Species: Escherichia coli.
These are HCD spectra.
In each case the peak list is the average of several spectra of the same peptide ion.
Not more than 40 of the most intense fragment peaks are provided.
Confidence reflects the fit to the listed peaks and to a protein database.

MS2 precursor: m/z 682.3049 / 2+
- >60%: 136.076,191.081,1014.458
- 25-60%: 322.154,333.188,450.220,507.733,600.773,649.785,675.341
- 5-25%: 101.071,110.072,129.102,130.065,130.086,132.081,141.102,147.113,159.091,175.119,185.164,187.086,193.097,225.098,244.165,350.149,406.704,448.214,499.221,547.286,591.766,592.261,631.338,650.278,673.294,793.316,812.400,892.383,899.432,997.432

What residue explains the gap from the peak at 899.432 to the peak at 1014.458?
The two peaks differ by 115.026; this matches asparagine (N) with deamidation, residue mass 115.027.

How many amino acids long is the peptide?
Its length is 11 residues.

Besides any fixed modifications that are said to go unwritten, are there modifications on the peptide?
Yes, this peptide has deamidation on N3.

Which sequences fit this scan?
YWN(+0.98)SHQVDSAR (99%)

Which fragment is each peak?
101.071 [Imm-Q]; 110.072 [Imm-H]; 136.076 [Imm-Y]; 159.091 [Imm-W]; 175.119 [y(1)]; 225.098 [int SH]; 322.154 [a(2)]; 333.188 [y(3)]; 350.149 [b(2)]; 406.704 [y(7)^2]; 448.214 [y(4)]; 450.220 [y(8)^2]; 499.221 [y(9)-NH3^2]; 507.733 [y(9)^2]; 547.286 [y(5)]; 591.766 [y(10)-H2O^2]; 592.261 [y(10)-NH3^2]; 600.773 [y(10)^2]; 673.294 [parent-H2O^2]; 675.341 [y(6)]; 812.400 [y(7)]; 899.432 [y(8)]; 997.432 [y(9)-NH3]; 1014.458 [y(9)]

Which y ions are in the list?
y1, y3, y4, y5, y6, y7, y8, y9 and y10.

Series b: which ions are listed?
b2.